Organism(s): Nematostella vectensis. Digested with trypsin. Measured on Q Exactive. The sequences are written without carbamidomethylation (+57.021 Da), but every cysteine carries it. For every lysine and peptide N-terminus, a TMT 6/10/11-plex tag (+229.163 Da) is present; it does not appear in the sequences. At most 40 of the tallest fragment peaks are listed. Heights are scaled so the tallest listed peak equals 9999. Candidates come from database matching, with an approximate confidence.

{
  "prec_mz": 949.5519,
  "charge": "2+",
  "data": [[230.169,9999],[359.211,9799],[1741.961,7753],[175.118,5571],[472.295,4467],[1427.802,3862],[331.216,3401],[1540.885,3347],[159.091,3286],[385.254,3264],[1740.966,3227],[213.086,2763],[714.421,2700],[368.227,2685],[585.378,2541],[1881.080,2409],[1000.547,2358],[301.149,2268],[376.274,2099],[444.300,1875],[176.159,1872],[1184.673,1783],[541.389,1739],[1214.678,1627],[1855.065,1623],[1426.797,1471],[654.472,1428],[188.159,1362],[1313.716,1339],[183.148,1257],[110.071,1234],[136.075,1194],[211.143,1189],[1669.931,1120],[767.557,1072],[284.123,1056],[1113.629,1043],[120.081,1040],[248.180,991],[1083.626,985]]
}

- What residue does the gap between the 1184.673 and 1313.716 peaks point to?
  The interval measures 129.043 and matches glutamate (E), residue mass 129.043.

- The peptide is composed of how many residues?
  It has 14 residues.

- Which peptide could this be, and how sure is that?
  EILETGQITWLPLR
Assignment confidence: 0.99

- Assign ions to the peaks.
  m/z 230.169: intact tag
m/z 359.211: b1
m/z 175.118: y1
m/z 472.295: b2
m/z 331.216: a1
m/z 159.091: W immonium
m/z 385.254: y3
m/z 714.421: b4
m/z 368.227: y3-17
m/z 585.378: b3
m/z 1000.547: b7
m/z 444.300: a2
m/z 1184.673: y10
m/z 1214.678: b9
m/z 1426.797: y12
m/z 1313.716: y11
m/z 183.148: internal-LP-28
m/z 211.143: internal-LP
m/z 1113.629: b8
m/z 1083.626: y9